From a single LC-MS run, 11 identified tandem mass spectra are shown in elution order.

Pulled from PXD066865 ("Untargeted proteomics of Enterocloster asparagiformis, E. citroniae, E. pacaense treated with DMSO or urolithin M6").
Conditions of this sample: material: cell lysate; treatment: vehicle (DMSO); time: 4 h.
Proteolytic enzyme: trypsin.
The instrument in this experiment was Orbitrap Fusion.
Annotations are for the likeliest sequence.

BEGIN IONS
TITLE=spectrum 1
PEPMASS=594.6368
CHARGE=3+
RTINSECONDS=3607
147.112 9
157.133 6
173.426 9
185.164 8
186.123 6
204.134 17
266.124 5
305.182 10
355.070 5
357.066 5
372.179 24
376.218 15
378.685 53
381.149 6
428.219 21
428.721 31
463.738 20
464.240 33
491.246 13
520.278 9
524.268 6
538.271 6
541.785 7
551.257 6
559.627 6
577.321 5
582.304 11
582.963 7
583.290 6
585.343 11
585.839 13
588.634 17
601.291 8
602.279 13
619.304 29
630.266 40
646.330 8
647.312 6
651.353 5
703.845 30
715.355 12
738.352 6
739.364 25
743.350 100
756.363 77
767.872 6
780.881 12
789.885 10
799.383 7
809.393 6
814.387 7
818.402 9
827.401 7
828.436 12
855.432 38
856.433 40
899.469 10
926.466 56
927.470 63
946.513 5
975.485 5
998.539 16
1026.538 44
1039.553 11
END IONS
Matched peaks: y1 (147.112), y2-H2O (186.123), y2 (204.134), internal HQ (266.124), y3 (305.182), b7²⁺ (372.179), y4 (376.218), y7²⁺ (378.685), internal HQD (381.149), y8²⁺ (428.219), b8²⁺ (428.721), y9²⁺ (463.738), b9²⁺ (464.240), y5 (491.246), y10²⁺ (520.278), b11²⁺ (582.304), parent-H2O³⁺ (588.634), y6-H2O (601.291), y6-NH3 (602.279), y6 (619.304), b6 (630.266), b12²⁺ (646.330), b13²⁺ (703.845), a7 (715.355), y7-H2O (738.352), b14²⁺ (739.364), b7 (743.350), y7 (756.363), b15-H2O²⁺ (780.881), b15²⁺ (789.885), b16-H2O²⁺ (809.393), b16²⁺ (818.402), a8 (828.436), y8 (855.432), b8 (856.433), y9 (926.466), b9 (927.470), a10 (998.539), b10 (1026.538), y10 (1039.553)
Best match: GRGTPC[+58.0055]LIAVHQDATGK
Posterior probability: 90%
Measured neutral mass: 1780.889 Da

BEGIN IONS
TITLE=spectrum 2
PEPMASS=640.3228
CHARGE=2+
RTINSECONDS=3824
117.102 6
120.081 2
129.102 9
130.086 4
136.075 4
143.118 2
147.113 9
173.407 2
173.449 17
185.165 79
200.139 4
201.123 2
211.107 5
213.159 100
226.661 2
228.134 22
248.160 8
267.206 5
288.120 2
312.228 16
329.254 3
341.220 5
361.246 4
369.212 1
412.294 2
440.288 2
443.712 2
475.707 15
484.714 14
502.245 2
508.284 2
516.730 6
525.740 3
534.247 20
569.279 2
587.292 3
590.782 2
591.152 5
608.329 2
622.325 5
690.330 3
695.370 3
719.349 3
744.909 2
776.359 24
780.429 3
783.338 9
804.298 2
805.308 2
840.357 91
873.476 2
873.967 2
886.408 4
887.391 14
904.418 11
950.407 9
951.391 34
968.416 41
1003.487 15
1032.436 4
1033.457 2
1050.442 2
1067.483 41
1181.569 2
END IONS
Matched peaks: y1-H2O (129.102), y1-NH3 (130.086), y1 (147.113), a2 (185.165), internal VQ-CO (200.139), b2 (213.159), internal VQ (228.134), y2 (248.160), b3 (312.228), internal LVQ (341.220), y3 (361.246), a4 (412.294), b4 (440.288), y8-H2O²⁺ (475.707), y8²⁺ (484.714), y9-CH4SO²⁺ (502.245), y4 (508.284), y9-NH3²⁺ (525.740), y9²⁺ (534.247), y10²⁺ (590.782), y5 (622.325), y7-CH4SO (776.359), y6 (783.338), y7 (840.357), y8-CH4SO (904.418), y8-H2O (950.407), y8-NH3 (951.391), y8 (968.416), y9-CH4SO (1003.487), y9 (1067.483)
Best match: VLVQGC[+58.0055]NM[+15.9949]ITK
Posterior probability: 90%
Measured neutral mass: 1278.631 Da

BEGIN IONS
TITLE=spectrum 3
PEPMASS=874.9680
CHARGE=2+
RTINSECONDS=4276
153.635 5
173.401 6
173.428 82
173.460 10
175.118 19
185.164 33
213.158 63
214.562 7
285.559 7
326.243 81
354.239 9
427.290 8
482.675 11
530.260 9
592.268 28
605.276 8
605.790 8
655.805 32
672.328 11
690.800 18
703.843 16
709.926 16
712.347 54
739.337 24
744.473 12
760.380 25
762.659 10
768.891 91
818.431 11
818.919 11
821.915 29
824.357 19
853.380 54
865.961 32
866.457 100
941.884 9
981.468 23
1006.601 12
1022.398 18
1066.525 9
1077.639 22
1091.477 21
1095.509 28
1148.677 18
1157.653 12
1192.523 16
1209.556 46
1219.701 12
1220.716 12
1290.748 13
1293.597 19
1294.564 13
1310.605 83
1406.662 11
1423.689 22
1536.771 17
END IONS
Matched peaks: y1 (175.118), a2 (185.164), b2 (213.158), b3 (326.243), y5 (592.268), y12-NH3²⁺ (703.843), y12²⁺ (712.347), y13-NH3²⁺ (760.380), y13²⁺ (768.891), y14²⁺ (818.431), parent-H2O²⁺ (865.961), parent-NH3²⁺ (866.457), b10 (1157.653), y12-NH3 (1406.662), y12 (1423.689), y13 (1536.771)
Best match: IVLFTNNKNLSSNER
Posterior probability: 90%
PTMs: none | Molecular formula: C75H125N23O25 | Share of listed intensity explained: 44% | Measured neutral mass: 1747.921 Da | Order not fixed by the main ion series: F4-L10, S11-E14

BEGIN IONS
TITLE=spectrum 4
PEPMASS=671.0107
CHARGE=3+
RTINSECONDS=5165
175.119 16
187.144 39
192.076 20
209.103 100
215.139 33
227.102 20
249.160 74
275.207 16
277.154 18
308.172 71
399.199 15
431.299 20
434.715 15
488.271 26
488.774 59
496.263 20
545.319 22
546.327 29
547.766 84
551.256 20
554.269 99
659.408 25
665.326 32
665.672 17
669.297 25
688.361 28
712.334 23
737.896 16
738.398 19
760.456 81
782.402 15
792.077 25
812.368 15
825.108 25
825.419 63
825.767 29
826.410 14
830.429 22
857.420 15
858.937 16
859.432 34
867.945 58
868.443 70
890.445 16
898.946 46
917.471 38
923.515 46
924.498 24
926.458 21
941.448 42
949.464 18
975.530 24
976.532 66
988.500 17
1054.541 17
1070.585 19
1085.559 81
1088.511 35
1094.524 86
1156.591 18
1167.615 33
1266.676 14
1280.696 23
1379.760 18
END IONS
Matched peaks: a2 (187.144), b2 (215.139), internal NIGN (399.199), parent-NH3³⁺ (665.326), y16²⁺ (825.419), y8 (830.429), y17-NH3²⁺ (890.445), y17²⁺ (898.946), y9 (917.471), b8 (926.458), y18²⁺ (949.464), y10 (988.500), y11 (1085.559), y12 (1156.591), y13-H2O (1266.676)
Best match: LTFSYDKAPASGDNIGNIK
Posterior probability: 90%
PTMs: none | Molecular formula: C89H139N23O30 | Share of listed intensity explained: 22% | Measured neutral mass: 2010.010 Da | Order not fixed by the main ion series: S4-K7, G12-K19

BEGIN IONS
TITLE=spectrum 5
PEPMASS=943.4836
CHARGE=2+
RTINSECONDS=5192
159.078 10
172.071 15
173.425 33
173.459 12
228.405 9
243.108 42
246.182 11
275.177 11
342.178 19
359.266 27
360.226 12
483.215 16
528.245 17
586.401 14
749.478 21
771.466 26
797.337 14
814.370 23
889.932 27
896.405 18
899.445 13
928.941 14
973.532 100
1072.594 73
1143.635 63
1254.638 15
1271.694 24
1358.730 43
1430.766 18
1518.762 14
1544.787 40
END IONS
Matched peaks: internal AS (159.078), b2 (172.071), b3 (243.108), y2 (246.182), b4 (342.178), y3 (359.266), b6 (528.245), y5 (586.401), y7 (771.466), b9-NH3 (797.337), b9 (814.370), b10-NH3 (896.405), y9 (973.532), y10 (1072.594), y11 (1143.635), y12 (1271.694), y13 (1358.730), y15 (1544.787)
Best match: GNAVDASQAVSDGQQVLVK
Posterior probability: 99%
PTMs: none | Molecular formula: C78H132N24O30 | Share of listed intensity explained: 73% | Measured neutral mass: 1884.953 Da | Order not fixed by the main ion series: G1-N2, D5-A6, S11-D12, G13-Q14, Q15-V16, V18-K19

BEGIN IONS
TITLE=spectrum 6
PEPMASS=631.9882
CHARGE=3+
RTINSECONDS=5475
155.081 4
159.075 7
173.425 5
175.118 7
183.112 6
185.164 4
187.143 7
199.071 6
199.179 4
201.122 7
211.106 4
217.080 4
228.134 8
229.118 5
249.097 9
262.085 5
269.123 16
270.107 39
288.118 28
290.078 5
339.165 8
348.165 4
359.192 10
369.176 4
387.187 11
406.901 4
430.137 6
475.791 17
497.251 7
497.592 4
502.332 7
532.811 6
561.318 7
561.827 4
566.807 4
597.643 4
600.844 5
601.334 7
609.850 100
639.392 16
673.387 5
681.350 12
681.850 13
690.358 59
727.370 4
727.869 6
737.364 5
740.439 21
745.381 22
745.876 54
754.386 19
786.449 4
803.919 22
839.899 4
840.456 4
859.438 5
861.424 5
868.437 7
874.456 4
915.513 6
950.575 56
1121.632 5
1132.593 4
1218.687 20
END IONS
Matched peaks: internal PG (155.081), b2 (159.075), y1 (175.118), internal SE-H2O (199.071), internal EV-CO (201.122), internal EV-H2O (211.106), internal SE (217.080), internal VQ (228.134), internal EV (229.118), internal QC[+58.0055]-CO (262.085), internal PGN (269.123), b3-H2O (270.107), b3 (288.118), internal QC[+58.0055] (290.078), a4 (359.192), b4-H2O (369.176), b4 (387.187), internal C[+58.0055]PGN (430.137), y8²⁺ (475.791), y4 (502.332), y9²⁺ (532.811), y10²⁺ (561.318), y11-H2O²⁺ (600.844), y11-NH3²⁺ (601.334), y11²⁺ (609.850), y5 (639.392), y12-H2O²⁺ (681.350), y12-NH3²⁺ (681.850), y12²⁺ (690.358), y6 (740.439), y13-H2O²⁺ (745.381), y13-NH3²⁺ (745.876), y13²⁺ (754.386), y14²⁺ (803.919), y15-H2O²⁺ (859.438), y15²⁺ (868.437), y8 (950.575), y10 (1121.632), y11 (1218.687)
Best match: ASEVQC[+58.0055]PGNPLTHTILR
Posterior probability: 90%
Measured neutral mass: 1892.943 Da

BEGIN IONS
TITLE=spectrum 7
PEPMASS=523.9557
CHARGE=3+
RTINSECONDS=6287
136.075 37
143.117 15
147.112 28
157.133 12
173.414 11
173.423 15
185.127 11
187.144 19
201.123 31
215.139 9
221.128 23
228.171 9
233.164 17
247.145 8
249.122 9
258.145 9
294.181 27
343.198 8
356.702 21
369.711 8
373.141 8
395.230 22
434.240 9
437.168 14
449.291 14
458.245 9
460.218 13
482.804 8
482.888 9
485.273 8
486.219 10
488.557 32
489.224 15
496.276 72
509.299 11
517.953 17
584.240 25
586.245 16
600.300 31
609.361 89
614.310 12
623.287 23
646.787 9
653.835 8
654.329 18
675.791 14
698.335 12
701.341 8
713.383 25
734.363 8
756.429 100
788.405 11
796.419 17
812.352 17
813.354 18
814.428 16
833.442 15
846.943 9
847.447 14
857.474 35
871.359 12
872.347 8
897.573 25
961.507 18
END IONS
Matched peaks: y1 (147.112), internal LT-CO (187.144), internal LT (215.139), internal TF-CO (221.128), b2 (228.171), internal TF (249.122), y2 (294.181), y6-H2O²⁺ (369.711), y3 (395.230), b4 (485.273), internal QEDL (486.219), y4 (496.276), parent-H2O³⁺ (517.953), b5 (600.300), y5 (609.361), b6 (713.383), y6 (756.429), b7-H2O (796.419), b7 (814.428), y7 (857.474), b8 (961.507)
Best match: VKQEDLTFLTTFK
Posterior probability: 99%
PTMs: none | Molecular formula: C73H116N16O22 | Share of listed intensity explained: 49% | Measured neutral mass: 1568.845 Da | Order not fixed by the main ion series: V1-K2, Q3-E4

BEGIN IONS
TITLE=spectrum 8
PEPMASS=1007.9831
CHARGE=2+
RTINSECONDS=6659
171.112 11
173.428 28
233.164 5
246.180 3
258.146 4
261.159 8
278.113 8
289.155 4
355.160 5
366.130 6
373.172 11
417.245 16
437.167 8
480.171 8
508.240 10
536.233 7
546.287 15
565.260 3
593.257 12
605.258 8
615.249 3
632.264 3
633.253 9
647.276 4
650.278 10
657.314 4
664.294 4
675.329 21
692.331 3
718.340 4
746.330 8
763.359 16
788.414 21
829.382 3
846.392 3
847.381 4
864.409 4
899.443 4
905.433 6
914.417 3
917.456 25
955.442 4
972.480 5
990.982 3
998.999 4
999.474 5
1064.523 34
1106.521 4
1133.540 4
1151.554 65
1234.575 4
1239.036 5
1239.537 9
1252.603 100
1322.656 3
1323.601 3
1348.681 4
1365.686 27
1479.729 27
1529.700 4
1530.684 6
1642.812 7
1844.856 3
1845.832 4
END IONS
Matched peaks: b2 (171.112), y2 (246.180), b3 (258.146), internal YN (278.113), b4-H2O (355.160), internal SDY (366.130), b4 (373.172), y4 (417.245), internal SDYN (480.171), a5 (508.240), b5 (536.233), y5 (546.287), b6-H2O (632.264), b6-NH3 (633.253), b6 (650.278), y6-H2O (657.314), y6 (675.329), b7-NH3 (746.330), b7 (763.359), y7 (788.414), b8-H2O (846.392), b8-NH3 (847.381), b8 (864.409), y8-H2O (899.443), y16-NH3²⁺ (914.417), y8 (917.456), parent-NH3²⁺ (999.474), y9 (1064.523), y10-H2O (1133.540), y10 (1151.554), y11 (1252.603), b12-NH3 (1323.601), y12 (1365.686), y13 (1479.729), y16 (1844.856)
Best match: AVSDYNLTSFELEEGNVK
Posterior probability: 99%
PTMs: none | Molecular formula: C88H135N21O33 | Share of listed intensity explained: 75% | Measured neutral mass: 2013.952 Da | Order not fixed by the main ion series: A1-V2, G15-N16, V17-K18

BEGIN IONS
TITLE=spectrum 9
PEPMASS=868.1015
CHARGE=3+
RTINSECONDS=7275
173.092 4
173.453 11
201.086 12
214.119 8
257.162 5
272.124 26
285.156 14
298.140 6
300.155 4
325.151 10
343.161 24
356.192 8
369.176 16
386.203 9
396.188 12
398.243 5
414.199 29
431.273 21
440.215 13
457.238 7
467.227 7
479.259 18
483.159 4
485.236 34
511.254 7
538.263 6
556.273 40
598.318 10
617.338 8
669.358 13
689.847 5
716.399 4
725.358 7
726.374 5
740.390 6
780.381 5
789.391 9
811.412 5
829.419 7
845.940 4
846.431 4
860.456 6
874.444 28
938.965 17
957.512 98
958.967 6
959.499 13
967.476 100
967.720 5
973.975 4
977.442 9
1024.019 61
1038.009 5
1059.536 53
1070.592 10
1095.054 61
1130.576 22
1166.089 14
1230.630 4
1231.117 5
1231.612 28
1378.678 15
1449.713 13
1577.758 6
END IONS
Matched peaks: internal AE-CO (173.092), internal AE (201.086), internal AAA (214.119), b3 (272.124), internal AAAA (285.156), internal IGE (300.155), b4-H2O (325.151), b4 (343.161), a5 (386.203), b5-H2O (396.188), b5 (414.199), y3 (431.273), a6 (457.238), b6-H2O (467.227), y9²⁺ (479.259), b6 (485.236), b7-H2O (538.263), b7 (556.273), y5 (617.338), b8 (669.358), y12²⁺ (689.847), y6 (716.399), y13²⁺ (725.358), b9 (726.374), y14-H2O²⁺ (780.381), y14²⁺ (789.391), y15²⁺ (845.940), y8 (860.456), y16²⁺ (874.444), y17²⁺ (938.965), y9 (957.512), y18-NH3²⁺ (958.967), y18²⁺ (967.476), y19²⁺ (1024.019), y20²⁺ (1059.536), y10 (1070.592), y21²⁺ (1095.054), y22²⁺ (1130.576), y23²⁺ (1166.089), y11 (1231.612), y12 (1378.678), y13 (1449.713)
Best match: AAEAAAAIGEGLQAFC[+58.0055]IPGSVADQRK
Posterior probability: 90%
Measured neutral mass: 2601.283 Da

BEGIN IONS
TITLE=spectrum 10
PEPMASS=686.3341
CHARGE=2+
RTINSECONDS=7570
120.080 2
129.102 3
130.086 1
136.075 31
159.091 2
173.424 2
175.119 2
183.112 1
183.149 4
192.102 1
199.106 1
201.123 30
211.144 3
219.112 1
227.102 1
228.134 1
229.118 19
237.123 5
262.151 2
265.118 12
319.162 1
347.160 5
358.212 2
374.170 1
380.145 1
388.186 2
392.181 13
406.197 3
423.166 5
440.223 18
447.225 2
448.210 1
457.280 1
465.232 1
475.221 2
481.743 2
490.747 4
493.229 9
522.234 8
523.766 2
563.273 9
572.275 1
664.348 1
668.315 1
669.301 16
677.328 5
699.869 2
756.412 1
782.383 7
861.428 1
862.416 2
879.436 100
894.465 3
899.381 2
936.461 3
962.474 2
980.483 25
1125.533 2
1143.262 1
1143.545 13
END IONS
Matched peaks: Imm-F (120.080), Imm-Y (136.075), y1 (175.119), internal PL-CO (183.149), internal TP (199.106), a2 (201.123), internal PL (211.144), b2 (229.118), internal YT-CO (237.123), y2 (262.151), internal YT (265.118), internal PLF (358.212), b3-H2O (374.170), b3 (392.181), y3 (423.166), y7²⁺ (440.223), internal PLFV (457.280), a4 (465.232), b4-H2O (475.221), y8-H2O²⁺ (481.743), y8²⁺ (490.747), b4 (493.229), y4 (522.234), y9-H2O²⁺ (563.273), y9²⁺ (572.275), y5 (669.301), parent-H2O²⁺ (677.328), y6 (782.383), y7-H2O (861.428), y7-NH3 (862.416), y7 (879.436), y8-H2O (962.474), y8 (980.483), y9-H2O (1125.533), y9 (1143.545)
Best match: DLYTPLFVC[+58.0055]SR
Posterior probability: 90%
Measured neutral mass: 1370.654 Da

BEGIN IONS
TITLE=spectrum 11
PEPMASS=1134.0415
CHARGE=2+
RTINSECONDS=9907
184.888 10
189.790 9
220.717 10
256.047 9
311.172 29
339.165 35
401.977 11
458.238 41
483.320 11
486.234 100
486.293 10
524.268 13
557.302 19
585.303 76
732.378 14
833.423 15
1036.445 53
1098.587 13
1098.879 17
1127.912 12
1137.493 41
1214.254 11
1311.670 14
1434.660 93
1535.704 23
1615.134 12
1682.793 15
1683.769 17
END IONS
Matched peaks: a4 (311.172), b4 (339.165), a5 (458.238), b5 (486.234), y3 (524.268), b6 (585.303), b7 (732.378), b8 (833.423), y8 (1036.445), y9 (1137.493), b13-NH3 (1311.670), y12 (1434.660), y13 (1535.704), y14 (1682.793)
Best match: (pyro)-QGGLFVFTPSITPENGDWYR
Posterior probability: 90%
PTMs: cyclisation to pyroglutamate on the N-terminus | Molecular formula: C106H147N25O31 | Share of listed intensity explained: 76% | Measured neutral mass: 2266.068 Da | Order not fixed by the main ion series: Q1-L4, P9-I11, P13-D17, W18-R20